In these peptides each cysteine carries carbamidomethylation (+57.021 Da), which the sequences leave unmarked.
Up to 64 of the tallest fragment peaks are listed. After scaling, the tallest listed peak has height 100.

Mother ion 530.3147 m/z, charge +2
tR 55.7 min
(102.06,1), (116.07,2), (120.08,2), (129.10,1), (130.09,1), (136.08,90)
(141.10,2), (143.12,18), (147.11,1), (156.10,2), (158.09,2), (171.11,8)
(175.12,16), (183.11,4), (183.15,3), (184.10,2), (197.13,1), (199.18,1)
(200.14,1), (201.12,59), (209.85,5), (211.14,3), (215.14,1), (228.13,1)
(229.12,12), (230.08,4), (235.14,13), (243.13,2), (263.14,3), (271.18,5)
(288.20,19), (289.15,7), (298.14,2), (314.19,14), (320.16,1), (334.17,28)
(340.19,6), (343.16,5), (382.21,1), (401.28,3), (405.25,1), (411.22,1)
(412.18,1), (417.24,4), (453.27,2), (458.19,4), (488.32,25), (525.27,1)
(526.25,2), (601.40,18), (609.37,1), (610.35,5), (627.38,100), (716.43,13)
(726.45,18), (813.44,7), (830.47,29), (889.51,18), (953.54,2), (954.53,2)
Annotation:
y1 175.12
y2 288.20
y3 417.24
y5 627.38
y5²⁺ 314.19
y6 726.45
y7 889.51
b2 171.11
b3 334.17
y1-NH3 158.09
y2-NH3 271.18
y5-H2O 609.37
y5-NH3 610.35
a2 143.12
int(PL-CO) 183.15
int(VP) 197.13
int(PL) 211.14
int(LE-CO) 215.14
int(YV-CO) 235.14
int(LE) 243.13
int(YV) 263.14
int(PLE) 340.19
int(PLEI) 453.27
immonium E 102.06
immonium Y 136.08
Ranked matches:
#1 GLYVPLEIR (confidence 0.99)
Formula: C50H82N12O13
Intensity explained: 63%
Bond coverage: 6 of 8
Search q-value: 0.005
Protein match: Aminopeptidase W07G4.4 (LOC116302420, A0A6P8IMG4)
Position in protein: 133-141
Measured neutral mass: 1058.615 Da
Termini: one end was not made by the enzyme

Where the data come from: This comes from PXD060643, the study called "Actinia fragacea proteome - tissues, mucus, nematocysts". This one is from Actinia fragacea. Conditions of this sample: extract: SDT buffer protein extract, trypsin digest. The proteins had been digested by trypsin. The instrument was Q Exactive HF.